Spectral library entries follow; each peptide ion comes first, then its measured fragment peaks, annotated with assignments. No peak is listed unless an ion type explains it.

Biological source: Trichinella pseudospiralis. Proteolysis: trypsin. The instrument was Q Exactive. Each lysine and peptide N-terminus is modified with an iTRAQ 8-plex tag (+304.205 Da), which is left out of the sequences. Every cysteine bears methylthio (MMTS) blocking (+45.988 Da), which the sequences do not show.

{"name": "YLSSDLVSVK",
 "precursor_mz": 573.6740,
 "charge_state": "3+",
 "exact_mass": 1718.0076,
 "msms": {"136.076": [17, "imm Y"], "187.107": [8, "internal VS"], "201.124": [5, "internal LS"], "290.097": [8, "internal SSD"], "305.209": [20, "intact tag"], "440.275": [9, "a1"], "451.313": [96, "y1"], "468.271": [55, "b1"], "550.383": [21, "y2"], "553.361": [3, "a2"], "581.357": [31, "b2"], "637.413": [44, "y3"], "650.378": [5, "b3-H2O"], "668.386": [4, "b3"], "736.478": [9, "y4"], "870.446": [100, "b5"], "983.524": [21, "b6"]}}
Est. probability: 99%

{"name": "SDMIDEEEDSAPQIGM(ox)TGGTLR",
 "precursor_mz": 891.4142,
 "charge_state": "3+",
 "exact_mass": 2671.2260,
 "msms": {"101.071": [19, "imm Q"], "102.055": [62, "imm E"], "104.053": [6, "imm M"], "175.119": [45, "y1"], "288.201": [6, "y2"], "339.204": [7, "internal PQI"], "356.107": [8, "internal DEE-H2O"], "374.119": [12, "internal DEE"], "392.239": [12, "b1"], "446.272": [7, "y4"], "503.292": [23, "y5"], "507.266": [96, "b2"], "573.800": [27, "y11++"], "574.301": [32, "y11++ isotope"], "586.325": [8, "y6-H2O"], "604.346": [10, "y6"], "610.305": [12, "a3"], "638.305": [59, "b3"], "744.401": [77, "y8-CH4SO"], "751.385": [79, "b4"], "808.397": [45, "y8"], "857.481": [44, "y9-CH4SO"], "866.419": [74, "b5"], "921.479": [27, "y9"], "995.457": [42, "b6"], "1082.598": [100, "y11-CH4SO"], "1124.500": [34, "b7"], "1146.605": [51, "y11"], "1368.560": [10, "b9"], "1437.605": [10, "b10-H2O"]}}
Est. probability: 99%

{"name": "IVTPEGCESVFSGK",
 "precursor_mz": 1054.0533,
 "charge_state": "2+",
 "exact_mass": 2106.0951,
 "msms": {"102.055": [2, "imm E"], "390.296": [23, "a1"], "418.291": [100, "b1"], "451.312": [16, "y1"], "489.365": [8, "a2"], "508.336": [12, "y2"], "517.360": [47, "b2"], "562.162": [5, "internal PEGCE"], "595.364": [15, "y3"], "600.394": [15, "b3-H2O"], "618.410": [22, "b3"], "649.194": [2, "internal PEGCES"], "742.436": [16, "y4"], "844.497": [3, "b5"], "928.532": [7, "y6"], "1057.579": [2, "y7"], "1263.600": [3, "y9"], "1266.571": [2, "b9"], "1489.688": [17, "y11"], "1590.734": [9, "y12"], "1689.793": [9, "y13"]}}
Est. probability: 99%

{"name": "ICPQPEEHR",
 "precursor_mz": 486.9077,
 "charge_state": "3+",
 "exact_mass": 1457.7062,
 "msms": {"101.071": [10, "imm Q"], "102.055": [4, "imm E"], "110.072": [79, "imm H"], "112.087": [3, "imm R-NH3"], "158.093": [12, "y1-NH3"], "175.119": [72, "y1"], "295.151": [6, "y2-NH3"], "312.177": [51, "y2"], "334.160": [13, "y5++"], "424.197": [3, "y3-NH3"], "441.219": [21, "y3"], "567.287": [53, "b2"], "570.262": [16, "y4"], "650.291": [11, "y5-NH3"], "667.315": [100, "y5"], "778.347": [14, "y6-NH3"]}}
Est. probability: 99%